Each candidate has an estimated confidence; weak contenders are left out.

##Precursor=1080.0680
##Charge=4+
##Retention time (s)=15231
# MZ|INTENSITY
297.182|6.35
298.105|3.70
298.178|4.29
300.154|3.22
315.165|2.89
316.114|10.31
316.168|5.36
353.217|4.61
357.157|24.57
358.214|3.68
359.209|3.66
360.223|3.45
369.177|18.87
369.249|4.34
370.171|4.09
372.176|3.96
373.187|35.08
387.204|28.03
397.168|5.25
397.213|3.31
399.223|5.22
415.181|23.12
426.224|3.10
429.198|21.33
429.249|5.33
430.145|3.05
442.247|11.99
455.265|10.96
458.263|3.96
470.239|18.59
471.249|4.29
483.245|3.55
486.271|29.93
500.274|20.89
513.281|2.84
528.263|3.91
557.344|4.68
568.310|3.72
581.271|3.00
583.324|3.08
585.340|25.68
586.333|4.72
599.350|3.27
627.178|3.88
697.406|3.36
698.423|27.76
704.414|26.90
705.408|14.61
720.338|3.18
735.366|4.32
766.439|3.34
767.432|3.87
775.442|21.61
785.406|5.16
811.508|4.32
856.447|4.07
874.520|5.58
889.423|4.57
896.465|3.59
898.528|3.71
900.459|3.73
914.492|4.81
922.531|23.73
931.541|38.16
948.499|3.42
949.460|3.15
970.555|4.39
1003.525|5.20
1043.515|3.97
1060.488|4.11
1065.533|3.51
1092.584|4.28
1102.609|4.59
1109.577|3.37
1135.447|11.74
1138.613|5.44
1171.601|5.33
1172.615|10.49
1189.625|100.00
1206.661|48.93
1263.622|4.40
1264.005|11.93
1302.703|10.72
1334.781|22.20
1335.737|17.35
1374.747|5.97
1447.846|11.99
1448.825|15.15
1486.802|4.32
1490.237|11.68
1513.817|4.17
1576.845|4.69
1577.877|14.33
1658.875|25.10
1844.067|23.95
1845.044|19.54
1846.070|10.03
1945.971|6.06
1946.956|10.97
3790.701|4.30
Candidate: IEEGVPQFLVLISSGKSDDEVDDPAVELKQFGVAPFTIAR via the M+1 peak
Est. probability: 90%
Mods: none; Matched intensity: 52%; Backbone bonds with an ion: 12 of 39; Protein match: Collagen alpha-3(VI) chain (COL6A3, P12111); Residues: 1332-1371; Taxon: Homo sapiens; Neutral mass: 4316.243 Da (M+1 peak); Stretches of unproven order: I1-E3, P6-F8, L9-D23, P24-E27, Q30-F31, P35-R40
Matched peaks:
704.414: y6
775.442: y7
874.520: y8
931.541: y9
1206.661: y11
1334.781: y12
1447.846: y13
1844.067: y17
922.531: y17++
372.176: b3
429.198: b4
528.263: b5
900.459: b8
429.249: y8-NH3++
914.492: y9-NH3
1189.625: y11-NH3
735.366: b7-H2O
500.274: a5
298.105: int. EEG-H2O
300.154: int. AVE
316.114: int. EEG
316.168: int. APF
373.187: int. PQF
397.213: int. PAVE
415.181: int. EEGV
486.271: int. PQFL
585.340: int. PQFLV
698.423: int. PQFLVL

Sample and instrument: The analysed material came from Homo sapiens. Experimental condition: material: colon mucosa biopsy; clinical group: rheumatoid arthritis, gastrointestinal healthy; method: label-free LC-MS/MS, Q Exactive Plus, positive DDA. Digestion was done with trypsin. Precursor fragmentation: HCD.